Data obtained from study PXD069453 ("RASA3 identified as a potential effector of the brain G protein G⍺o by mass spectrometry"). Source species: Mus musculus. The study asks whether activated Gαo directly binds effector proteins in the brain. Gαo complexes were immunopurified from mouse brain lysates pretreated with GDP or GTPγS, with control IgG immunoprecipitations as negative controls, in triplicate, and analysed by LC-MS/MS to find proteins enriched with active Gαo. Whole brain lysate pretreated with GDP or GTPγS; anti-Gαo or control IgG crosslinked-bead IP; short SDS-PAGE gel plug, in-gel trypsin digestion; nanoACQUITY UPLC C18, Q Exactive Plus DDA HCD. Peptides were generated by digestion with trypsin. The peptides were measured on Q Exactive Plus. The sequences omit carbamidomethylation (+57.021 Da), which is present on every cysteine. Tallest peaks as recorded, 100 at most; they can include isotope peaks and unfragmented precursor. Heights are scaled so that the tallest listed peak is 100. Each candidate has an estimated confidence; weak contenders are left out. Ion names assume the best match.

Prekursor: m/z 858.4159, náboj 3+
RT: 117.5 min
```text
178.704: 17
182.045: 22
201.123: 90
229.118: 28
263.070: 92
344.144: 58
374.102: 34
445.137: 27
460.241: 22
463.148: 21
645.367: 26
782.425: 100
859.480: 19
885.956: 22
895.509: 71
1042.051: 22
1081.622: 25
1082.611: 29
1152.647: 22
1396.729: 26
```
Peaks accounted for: [(782.425, "y6"), (263.070, "internal DM(ox)"), (201.123, "a2"), (895.509, "y7"), (344.144, "b3"), (229.118, "b2"), (645.367, "y5"), (1152.647, "y10"), (463.148, "internal EDM(ox)A")]
Proposed peptide: VEDM(ox)AELTCLNEASVLHNLKDR [highly likely, 90%]
Modifications: oxidation on M4; Chemical formula: C106H177N31O39S2; Theoretical neutral mass: 2572.2261 Da; Mass error: -0.1 ppm; Bond coverage: 6 of 21; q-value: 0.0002; Protein match: Myosin-10 (Myh10, Q61879); Position in protein: 87-108; Species: Mus musculus; Precursor neutral mass: 2572.226 Da